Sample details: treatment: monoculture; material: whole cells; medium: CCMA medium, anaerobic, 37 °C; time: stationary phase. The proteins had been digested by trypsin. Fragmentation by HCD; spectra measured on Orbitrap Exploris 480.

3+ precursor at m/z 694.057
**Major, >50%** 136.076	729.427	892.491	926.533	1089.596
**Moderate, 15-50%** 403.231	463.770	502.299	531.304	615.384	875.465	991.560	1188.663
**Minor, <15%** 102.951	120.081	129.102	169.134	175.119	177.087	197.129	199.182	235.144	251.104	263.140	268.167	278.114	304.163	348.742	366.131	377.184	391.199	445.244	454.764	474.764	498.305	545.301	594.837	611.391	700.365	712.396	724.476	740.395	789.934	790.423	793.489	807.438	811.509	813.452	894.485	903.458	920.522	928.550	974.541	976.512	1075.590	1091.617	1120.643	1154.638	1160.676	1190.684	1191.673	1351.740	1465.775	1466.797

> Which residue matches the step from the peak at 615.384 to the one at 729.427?
Between the peaks lies a gap of 114.043, matching asparagine (N), for which the residue mass is 114.043.

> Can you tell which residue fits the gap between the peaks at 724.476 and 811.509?
The interval measures 87.033 and matches serine (S), residue mass 87.032.

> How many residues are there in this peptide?
17 residues in total.

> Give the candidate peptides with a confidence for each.
LIRDLLSDYVYNLVVER
Estimated probability: 99%
Lower-ranked matches: nothing close

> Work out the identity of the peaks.
imm(Y) 136.076, y1 175.119, a2 199.182, internal YV-CO 235.144, internal YV 263.140, internal YN 278.114, y2 304.163, internal SDY 366.131, internal VYN 377.184, internal YNL 391.199, y3 403.231, b8-H2O++ 454.764, b8++ 463.770, b4 498.305, y4 502.299, b9++ 545.301, b10++ 594.837, b5 611.391, y5 615.384, y6-NH3 712.396, b6 724.476, y6 729.427, b13++ 789.934, b7-H2O 793.489, b7 811.509, y7-NH3 875.465, y7 892.491, b8 926.533, y8-NH3 974.541, y8 991.560, b9 1089.596, a10 1160.676, b10 1188.663, b11 1351.740, b12 1465.775

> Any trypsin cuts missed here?
No cut occurred after R3, so the count is 1.